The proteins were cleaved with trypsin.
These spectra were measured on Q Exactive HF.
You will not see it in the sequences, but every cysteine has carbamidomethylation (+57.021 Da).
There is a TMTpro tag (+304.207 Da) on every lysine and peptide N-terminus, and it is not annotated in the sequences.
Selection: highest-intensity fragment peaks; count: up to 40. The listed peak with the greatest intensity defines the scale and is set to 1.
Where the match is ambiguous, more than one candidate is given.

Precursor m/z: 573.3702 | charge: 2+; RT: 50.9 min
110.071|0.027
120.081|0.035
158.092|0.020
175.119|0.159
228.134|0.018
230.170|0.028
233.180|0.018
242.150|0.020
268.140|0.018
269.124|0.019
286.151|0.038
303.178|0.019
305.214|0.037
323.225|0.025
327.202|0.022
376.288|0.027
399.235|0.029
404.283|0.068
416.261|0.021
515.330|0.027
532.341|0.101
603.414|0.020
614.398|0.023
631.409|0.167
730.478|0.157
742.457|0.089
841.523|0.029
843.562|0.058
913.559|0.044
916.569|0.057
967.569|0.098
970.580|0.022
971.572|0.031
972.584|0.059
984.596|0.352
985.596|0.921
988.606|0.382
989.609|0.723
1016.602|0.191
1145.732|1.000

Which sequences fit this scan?
VQVVLQR, probability 0.99

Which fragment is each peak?
158.092 (y1-NH3) | 175.119 (y1) | 286.151 (y2-NH3) | 303.178 (y2) | 305.214 (cleaved tag) | 376.288 (a1) | 399.235 (y3-NH3) | 404.283 (b1) | 416.261 (y3) | 515.330 (y4) | 532.341 (b2) | 603.414 (a3) | 614.398 (y5) | 631.409 (b3) | 730.478 (b4) | 742.457 (y6) | 843.562 (b5) | 1145.732 (prec)

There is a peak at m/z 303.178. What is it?
m/z 303.178 is y2: the last 2 residues (QR), charge 1+.